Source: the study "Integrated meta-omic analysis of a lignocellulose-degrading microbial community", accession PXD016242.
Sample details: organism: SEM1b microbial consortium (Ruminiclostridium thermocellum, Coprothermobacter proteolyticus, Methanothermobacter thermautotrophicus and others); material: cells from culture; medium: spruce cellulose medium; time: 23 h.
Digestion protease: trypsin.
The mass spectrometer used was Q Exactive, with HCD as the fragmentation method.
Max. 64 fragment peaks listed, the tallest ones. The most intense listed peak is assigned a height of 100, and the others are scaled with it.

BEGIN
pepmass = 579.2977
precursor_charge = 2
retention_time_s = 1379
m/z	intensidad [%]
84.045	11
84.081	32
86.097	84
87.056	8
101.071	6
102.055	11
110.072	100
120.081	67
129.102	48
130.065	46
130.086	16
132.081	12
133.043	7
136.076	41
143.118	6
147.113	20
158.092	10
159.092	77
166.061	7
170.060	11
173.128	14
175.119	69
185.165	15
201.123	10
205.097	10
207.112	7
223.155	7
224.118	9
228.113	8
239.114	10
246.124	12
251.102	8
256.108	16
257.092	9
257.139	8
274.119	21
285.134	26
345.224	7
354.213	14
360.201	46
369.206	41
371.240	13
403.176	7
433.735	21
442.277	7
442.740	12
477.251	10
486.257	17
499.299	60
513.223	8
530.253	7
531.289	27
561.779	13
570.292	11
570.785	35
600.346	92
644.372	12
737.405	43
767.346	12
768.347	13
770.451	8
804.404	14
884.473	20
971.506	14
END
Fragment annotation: 175.12 (y1) | 371.24 (y3) | 442.28 (y4) | 499.30 (y5) | 600.35 (y6) | 737.41 (y7) | 369.21 (y7++) | 884.47 (y8) | 442.74 (y8++) | 971.51 (y9) | 486.26 (y9++) | 274.12 (b2) | 158.09 (y1-NH3) | 354.21 (y3-NH3) | 360.20 (y7-H2O++) | 433.74 (y8-H2O++) | 477.25 (y9-H2O++) | 256.11 (b2-H2O) | 403.18 (b3-H2O) | 246.12 (a2) | 570.29 (p-H2O++) | 570.79 (p-NH3++) | 239.11 (int HT) | 257.14 (int FH-CO) | 285.13 (int FH) | 110.07 (imm. H) | 120.08 (imm. F) | 159.09 (imm. W)
Top candidate: WSFHTGAPVR, almost certain, 99%
Precursor mass error: +2.7 ppm
Intensity explained: 60%
Order not shown by the fragments: P8-V9